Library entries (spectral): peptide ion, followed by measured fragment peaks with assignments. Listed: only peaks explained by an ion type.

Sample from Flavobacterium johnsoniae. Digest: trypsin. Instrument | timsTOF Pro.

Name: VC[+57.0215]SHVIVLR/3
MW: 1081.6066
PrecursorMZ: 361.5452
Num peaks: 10
288.204 4 y2
370.246 9 y3-NH3
387.272 49 y3
425.314 8 int VIVL
437.251 7 int SHVI
484.198 12 b4
500.357 100 y4
599.428 83 y5
736.479 21 y6
823.519 5 y7
Probability correct: 0.99